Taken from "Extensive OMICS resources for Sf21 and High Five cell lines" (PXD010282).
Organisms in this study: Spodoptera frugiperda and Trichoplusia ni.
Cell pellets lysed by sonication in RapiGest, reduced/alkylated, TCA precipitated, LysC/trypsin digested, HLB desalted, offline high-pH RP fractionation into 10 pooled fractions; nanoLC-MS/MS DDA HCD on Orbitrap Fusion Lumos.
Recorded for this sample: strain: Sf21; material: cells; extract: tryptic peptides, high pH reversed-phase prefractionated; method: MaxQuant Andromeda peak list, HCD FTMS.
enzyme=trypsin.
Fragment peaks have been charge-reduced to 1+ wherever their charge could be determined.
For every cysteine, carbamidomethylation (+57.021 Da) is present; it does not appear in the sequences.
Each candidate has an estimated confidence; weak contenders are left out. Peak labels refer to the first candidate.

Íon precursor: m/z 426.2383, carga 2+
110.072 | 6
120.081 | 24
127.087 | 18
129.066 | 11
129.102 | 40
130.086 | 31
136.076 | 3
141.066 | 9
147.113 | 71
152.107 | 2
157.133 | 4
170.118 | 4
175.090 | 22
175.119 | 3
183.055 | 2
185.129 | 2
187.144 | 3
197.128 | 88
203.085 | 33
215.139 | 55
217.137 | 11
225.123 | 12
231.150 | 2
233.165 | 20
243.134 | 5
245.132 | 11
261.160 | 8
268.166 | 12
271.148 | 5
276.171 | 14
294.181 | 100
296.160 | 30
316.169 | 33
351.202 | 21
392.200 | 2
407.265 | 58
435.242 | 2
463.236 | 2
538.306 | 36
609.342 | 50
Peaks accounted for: imm(F) 120.081, y1-H2O 129.102, y1-NH3 130.086, y1 147.113, int LA-CO 157.133, int AM-CO 175.090, int LA 185.129, int AM 203.085, a2 215.139, int ML-CO 217.137, b2-H2O 225.123, int LF-CO 233.165, b2 243.134, int ML 245.132, int LF 261.160, y2-H2O 276.171, y2 294.181, b3-H2O 296.160, int LAM 316.169, int MLF 392.200, y3 407.265, int AMLF 463.236, y4 538.306, y5 609.342
Potential peptides:
- ELAMLFK | almost certain
Monoisotopic mass: 850.4623 Da
Error: -0.3 ppm
Share of listed intensity explained: 78%
Bonds covered: 5 of 6
Measured neutral mass: 850.462 Da
Order not shown by the fragments: E1-L2